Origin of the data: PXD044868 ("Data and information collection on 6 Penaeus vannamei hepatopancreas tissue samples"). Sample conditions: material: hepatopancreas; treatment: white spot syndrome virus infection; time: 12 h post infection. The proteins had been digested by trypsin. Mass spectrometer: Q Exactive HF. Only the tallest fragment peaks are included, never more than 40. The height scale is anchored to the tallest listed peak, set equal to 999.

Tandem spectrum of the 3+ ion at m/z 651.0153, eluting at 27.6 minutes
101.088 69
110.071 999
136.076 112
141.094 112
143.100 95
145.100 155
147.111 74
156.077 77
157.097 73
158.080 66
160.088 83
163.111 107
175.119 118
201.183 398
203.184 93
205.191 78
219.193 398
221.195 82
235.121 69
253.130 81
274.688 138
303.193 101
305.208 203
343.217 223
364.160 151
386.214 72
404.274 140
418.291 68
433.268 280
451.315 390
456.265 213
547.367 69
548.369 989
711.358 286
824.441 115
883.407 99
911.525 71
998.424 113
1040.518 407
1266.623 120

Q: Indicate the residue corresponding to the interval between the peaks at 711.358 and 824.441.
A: The gap amounts to 113.083; the matching residue is leucine or isoleucine (L/I) at residue mass 113.084.

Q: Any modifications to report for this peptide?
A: Yes. Mods: an iTRAQ 8-plex tag on the N-terminus and an iTRAQ 8-plex tag on K11.

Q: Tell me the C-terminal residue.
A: Lysine (K)

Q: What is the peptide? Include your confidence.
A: (+304.21)-QYDITDPEHPK(+304.21) [almost certain]

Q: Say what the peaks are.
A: 110.071 (immonium H) | 136.076 (immonium Y) | 274.688 (y2 2+) | 343.217 (y3 2+) | 364.160 (int. PEH) | 433.268 (b1) | 451.315 (y1) | 456.265 (y5 2+) | 548.369 (y2) | 711.358 (b3) | 824.441 (b4) | 911.525 (y5) | 1040.518 (b6) | 1266.623 (b8)